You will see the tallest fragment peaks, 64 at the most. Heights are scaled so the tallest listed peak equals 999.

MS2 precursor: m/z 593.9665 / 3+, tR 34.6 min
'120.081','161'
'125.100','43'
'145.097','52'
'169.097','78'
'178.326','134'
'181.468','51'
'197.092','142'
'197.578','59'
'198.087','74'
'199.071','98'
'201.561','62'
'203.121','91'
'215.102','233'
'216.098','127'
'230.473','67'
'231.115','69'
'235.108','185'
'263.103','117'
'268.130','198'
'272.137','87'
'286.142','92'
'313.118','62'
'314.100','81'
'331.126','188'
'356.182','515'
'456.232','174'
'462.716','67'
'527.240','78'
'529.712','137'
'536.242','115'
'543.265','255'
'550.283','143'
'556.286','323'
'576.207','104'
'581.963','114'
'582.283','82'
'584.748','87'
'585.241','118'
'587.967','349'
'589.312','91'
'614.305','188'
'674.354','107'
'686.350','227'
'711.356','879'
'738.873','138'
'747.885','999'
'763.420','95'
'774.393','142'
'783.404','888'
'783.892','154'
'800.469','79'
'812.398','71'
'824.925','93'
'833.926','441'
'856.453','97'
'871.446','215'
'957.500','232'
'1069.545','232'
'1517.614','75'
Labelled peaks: 456.23 -> y4; 543.27 -> y5 +S; 272.14 -> y5^2+; 614.31 -> y6 +A; 711.36 -> y7 +P; 356.18 -> y7^2+; 812.40 -> y8 +T; 674.35 -> y13^2+; 747.89 -> y14^2+ +F; 783.40 -> y15^2+ +A; 833.93 -> y16^2+ +T; 556.29 -> y16^3+; 215.10 -> b2 +(ac)-AT; 286.14 -> b3 +A; 589.31 -> b5 +FR; 871.45 -> b8 +PQG; 1069.55 -> b10 +PT; 738.87 -> y14-18^2+; 774.39 -> y15-18^2+; 824.93 -> y16-18^2+; 197.09 -> b2-18; 268.13 -> b3-18; 587.97 -> precursor-18^3+; 169.10 -> internal PA; 120.08 -> imm(F)
Peptide matches:
- (ac)-ATAFRPQGPTPASHGSR | 0.99
Modifications: acetylation on the N-terminus | Matched intensity: 67% | Backbone bonds with an ion: 11 of 16 | Observed mass: 1778.878 Da | Stretches of unproven order: P6-G8, H14-R17

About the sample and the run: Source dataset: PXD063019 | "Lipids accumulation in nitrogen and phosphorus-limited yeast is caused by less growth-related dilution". The study covers Yarrowia lipolytica and Rhodotorula toruloides. Sample conditions: strain: IFO0880; material: cells; method: label-free data-dependent acquisition, Orbitrap Fusion Lumos. Protein cleavage by trypsin. Fragmentation by HCD.